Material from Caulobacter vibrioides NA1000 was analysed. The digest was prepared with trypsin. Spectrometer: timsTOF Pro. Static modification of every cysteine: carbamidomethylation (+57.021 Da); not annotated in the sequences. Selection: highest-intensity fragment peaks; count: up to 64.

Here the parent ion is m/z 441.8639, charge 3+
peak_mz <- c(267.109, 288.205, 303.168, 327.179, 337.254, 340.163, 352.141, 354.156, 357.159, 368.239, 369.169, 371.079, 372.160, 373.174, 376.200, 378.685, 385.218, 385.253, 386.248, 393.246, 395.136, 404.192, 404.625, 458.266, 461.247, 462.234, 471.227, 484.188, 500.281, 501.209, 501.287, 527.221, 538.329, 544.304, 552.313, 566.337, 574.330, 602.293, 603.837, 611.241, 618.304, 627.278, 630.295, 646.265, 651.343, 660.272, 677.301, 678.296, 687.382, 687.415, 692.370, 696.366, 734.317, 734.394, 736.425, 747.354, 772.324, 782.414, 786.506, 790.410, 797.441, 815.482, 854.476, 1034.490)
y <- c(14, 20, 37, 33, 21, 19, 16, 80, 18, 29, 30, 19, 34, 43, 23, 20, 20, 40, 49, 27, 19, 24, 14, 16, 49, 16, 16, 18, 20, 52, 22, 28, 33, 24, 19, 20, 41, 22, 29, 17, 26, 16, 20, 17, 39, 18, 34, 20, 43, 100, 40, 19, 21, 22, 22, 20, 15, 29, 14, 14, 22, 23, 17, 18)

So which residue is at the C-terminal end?
Arginine, symbol R.

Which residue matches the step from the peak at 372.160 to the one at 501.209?
The gap comes to 129.049. The residue that fits is glutamate (E), residue mass 129.043.

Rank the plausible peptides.
SFHEYCDPLR (prob. 99%)

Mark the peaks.
y2 (288.21) | b3-18 (354.16) | b3 (372.16) | y3 (385.25) | y4 (500.28) | b4 (501.21) | b5-18 (646.27)

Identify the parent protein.
DNA polymerase III subunit epsilon (dnaQ, A0A0H3C3K6), residues 39 to 48.

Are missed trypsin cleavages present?
No missed sites.

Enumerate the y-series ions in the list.
y2, y3 and y4.

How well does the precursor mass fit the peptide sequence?
The mass error is -1.1 ppm, as the calculated m/z is 441.8644.